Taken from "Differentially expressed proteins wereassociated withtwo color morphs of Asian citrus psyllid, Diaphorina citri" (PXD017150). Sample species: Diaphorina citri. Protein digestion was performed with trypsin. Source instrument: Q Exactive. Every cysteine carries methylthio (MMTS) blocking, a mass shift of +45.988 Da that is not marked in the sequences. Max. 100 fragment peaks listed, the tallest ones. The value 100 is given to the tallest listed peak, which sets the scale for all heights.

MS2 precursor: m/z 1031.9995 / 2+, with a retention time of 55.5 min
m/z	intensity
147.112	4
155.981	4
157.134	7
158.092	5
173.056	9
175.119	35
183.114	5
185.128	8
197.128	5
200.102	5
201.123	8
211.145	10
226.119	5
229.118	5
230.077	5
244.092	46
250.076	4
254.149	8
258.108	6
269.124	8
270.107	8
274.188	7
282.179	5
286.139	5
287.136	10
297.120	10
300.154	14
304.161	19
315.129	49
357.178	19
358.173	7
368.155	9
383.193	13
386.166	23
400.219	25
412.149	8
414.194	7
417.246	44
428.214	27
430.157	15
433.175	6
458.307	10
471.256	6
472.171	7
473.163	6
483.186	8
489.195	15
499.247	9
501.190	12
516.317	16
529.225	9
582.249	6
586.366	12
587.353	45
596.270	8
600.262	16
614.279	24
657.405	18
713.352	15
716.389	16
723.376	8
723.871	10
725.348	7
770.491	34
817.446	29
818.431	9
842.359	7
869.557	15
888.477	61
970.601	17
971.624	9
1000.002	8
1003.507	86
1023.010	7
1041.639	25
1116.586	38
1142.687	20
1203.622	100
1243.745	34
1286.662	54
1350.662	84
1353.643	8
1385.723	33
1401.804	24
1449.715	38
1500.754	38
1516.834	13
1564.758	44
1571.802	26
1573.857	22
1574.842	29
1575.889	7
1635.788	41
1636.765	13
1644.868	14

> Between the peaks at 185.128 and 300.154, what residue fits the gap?
The residue mass of aspartate (D) is 115.027, which matches the gap of 115.026.

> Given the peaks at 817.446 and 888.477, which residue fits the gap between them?
The two peaks differ by 71.031; this matches alanine (A), residue mass 71.037.

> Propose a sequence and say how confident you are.
1. IADGAADVM[Oxidation]SLDATEAVLER 99%

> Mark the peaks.
y11 = 1203.622 | y9 = 1003.507 | y12 = 1350.662 | y8 = 888.477 | y12-CH4SO = 1286.662 | ADGA internal = 315.129 | ADG internal = 244.092 | y5 = 587.353 | y14 = 1564.758 | y3 = 417.246 | y15 = 1635.788 | y14-CH4SO = 1500.754 | y10 = 1116.586 | y13 = 1449.715 | y1 = 175.119 | y13-CH4SO = 1385.723 | y7 = 817.446 | b5 = 428.214 | y3-NH3 = 400.219 | b7 = 614.279 | y2 = 304.161 | b4 = 357.178 | y4 = 516.317 | y6 = 716.389 | b8 = 713.352 | b3 = 300.154 | y2-NH3 = 287.136 | b6 = 499.247 | DG internal = 173.056 | SL internal = 201.123 | p-CH4SO 2+ = 1000.002 | b7-H2O = 596.270 | b2 = 185.128 | a2 = 157.134 | p-H2O 2+ = 1023.010 | b9-H2O = 842.359 | AAD internal = 258.108 | a6 = 471.256 | ADVM[Oxidation] internal = 433.175 | SL-H2O internal = 183.114 | ADV internal = 286.139 | y1-NH3 = 158.092 | LD internal = 229.118 | GAA internal = 200.102
Probably co-isolated: TSDNAGDGTTTATVLAQAIVR (2+), giving y2 = 274.188 | y4 = 458.307 | b5 = 489.195 | y5 = 586.366 | y6 = 657.405 | y7 = 770.491 | y8 = 869.557 | y9 = 970.601 | y10 = 1041.639 | y11 = 1142.687 | y12 = 1243.745 | y14 = 1401.804 | y15 = 1516.834 | y16 = 1573.857